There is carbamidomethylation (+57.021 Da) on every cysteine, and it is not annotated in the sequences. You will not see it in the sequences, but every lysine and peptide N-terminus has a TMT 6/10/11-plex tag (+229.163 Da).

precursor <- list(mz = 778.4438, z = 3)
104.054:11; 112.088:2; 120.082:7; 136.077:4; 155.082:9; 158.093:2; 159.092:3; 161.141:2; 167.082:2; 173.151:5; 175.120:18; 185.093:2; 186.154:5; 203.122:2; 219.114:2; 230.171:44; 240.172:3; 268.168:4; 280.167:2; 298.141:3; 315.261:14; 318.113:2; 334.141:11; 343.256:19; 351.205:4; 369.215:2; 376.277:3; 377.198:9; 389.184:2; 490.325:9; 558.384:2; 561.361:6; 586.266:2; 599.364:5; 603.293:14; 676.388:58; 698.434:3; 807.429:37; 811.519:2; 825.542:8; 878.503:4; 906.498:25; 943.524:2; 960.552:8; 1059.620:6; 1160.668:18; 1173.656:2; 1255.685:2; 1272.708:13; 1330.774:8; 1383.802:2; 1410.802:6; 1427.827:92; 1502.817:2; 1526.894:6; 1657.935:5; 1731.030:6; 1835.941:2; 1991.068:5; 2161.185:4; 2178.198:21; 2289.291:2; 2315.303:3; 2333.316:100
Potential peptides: {"IFADMVPGITVKPEAMR": "99%"}
Formula: C100[13C]8H179N23[15N]2O27S2; Monoisotopic mass: 2332.3053 Da; Precursor error: +1.8 ppm; Matched intensity: 85%; Bonds covered: 13 of 16; Taxon: Cupriavidus necator; Neutral mass: 2332.310 Da
Ion assignments: 104.054 [immonium M]; 112.088 [immonium R-NH3]; 120.082 [immonium F]; 155.082 [internal-PG]; 158.093 [y1-NH3]; 175.120 [y1]; 219.114 [internal-FA]; 230.171 [intact tag]; 268.168 [internal-PGI]; 298.141 [internal-PEA]; 315.261 [a1]; 318.113 [internal-ADM]; 334.141 [internal-FAD]; 343.256 [b1]; 369.215 [internal-PGIT]; 377.198 [y3]; 490.325 [b2]; 558.384 [internal-TVK]; 561.361 [b3]; 586.266 [y5-NH3]; 603.293 [y5]; 676.388 [b4]; 807.429 [b5]; 825.542 [internal-PGITVK]; 878.503 [a6]; 906.498 [b6]; 943.524 [y6-NH3]; 960.552 [y6]; 1059.620 [y7]; 1160.668 [y8]; 1173.656 [b9]; 1330.774 [y10]; 1410.802 [y11-NH3]; 1427.827 [y11]; 1526.894 [y12]; 1657.935 [y13]; 1731.030 [b12]; 1991.068 [y16]; 2333.316 [precursor]

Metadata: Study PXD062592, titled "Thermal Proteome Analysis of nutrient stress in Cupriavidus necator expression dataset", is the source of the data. Species: Cupriavidus necator H16. Recorded for this sample: strain: H16; material: cells. The protein sample was treated with trypsin for digestion. The measurements were made on Q Exactive. Fragment m/z values are singly charged equivalents where a charge could be assigned, and as recorded otherwise.